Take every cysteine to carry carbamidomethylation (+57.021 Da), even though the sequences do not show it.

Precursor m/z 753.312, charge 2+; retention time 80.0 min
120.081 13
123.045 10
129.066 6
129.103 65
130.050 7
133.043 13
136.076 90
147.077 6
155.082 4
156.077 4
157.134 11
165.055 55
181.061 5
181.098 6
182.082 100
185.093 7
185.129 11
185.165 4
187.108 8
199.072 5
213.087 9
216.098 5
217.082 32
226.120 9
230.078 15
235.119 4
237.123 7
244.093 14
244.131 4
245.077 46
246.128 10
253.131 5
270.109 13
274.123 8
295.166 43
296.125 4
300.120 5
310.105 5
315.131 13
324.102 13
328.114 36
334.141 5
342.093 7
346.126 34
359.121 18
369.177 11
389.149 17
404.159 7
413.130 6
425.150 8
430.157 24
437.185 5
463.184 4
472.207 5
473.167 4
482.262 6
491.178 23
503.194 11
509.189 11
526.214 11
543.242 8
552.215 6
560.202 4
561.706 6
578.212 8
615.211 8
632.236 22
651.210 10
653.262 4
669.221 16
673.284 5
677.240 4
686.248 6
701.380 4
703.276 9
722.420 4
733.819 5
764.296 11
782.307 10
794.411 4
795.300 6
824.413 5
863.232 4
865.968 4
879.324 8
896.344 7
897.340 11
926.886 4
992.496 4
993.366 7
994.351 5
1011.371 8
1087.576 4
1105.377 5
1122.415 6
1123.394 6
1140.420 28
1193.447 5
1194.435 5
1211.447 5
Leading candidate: DETYCIDNEALY, very strong
Modified residues: only the fixed ones
Monoisotopic mass: 1504.6028 Da
Explained intensity: 62%
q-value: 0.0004
Neutral mass: 1504.609 Da
Residues the ladder does not order: D1-E2
Marked peaks: immonium C(cam) 133.043, immonium Y 136.076, int(AL-CO) 157.134, y1 182.082, int(AL) 185.129, int(NE-CO) 216.098, a2 217.082, int(DN) 230.078, int(NE) 244.093, b2 245.077, int(CI-CO) 246.128, int(CI) 274.123, y2 295.166, int(NEA) 315.131, int(YC) 324.102, b3-H2O 328.114, b3 346.126, int(DNE) 359.121, int(CID) 389.149, int(TYC) 425.150, int(DNEA) 430.157, int(YCI) 437.185, int(IDNE) 472.207, b4-H2O 491.178, int(CIDN) 503.194, b4 509.189, int(YCID) 552.215, b5-H2O 651.210, b5 669.221, b6-H2O 764.296, b6 782.307, b7-H2O 879.324, b7 897.340, b8-H2O 993.366, b8-NH3 994.351, b8 1011.371, b9-H2O 1122.415, b9-NH3 1123.394, b9 1140.420, b10-H2O 1193.447, b10-NH3 1194.435, b10 1211.447

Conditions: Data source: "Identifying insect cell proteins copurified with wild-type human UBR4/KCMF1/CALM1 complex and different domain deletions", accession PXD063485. Source species: Trichoplusia ni. Recorded for this sample: strain: High Five cells; material: purified recombinant human UBR4/KCMF1/CALM1 complex with copurified insect proteins; extract: HisTrap affinity and size-exclusion purification. The digest was prepared with Asp-N. The instrument was Orbitrap Exploris 480, and the fragmentation method was HCD.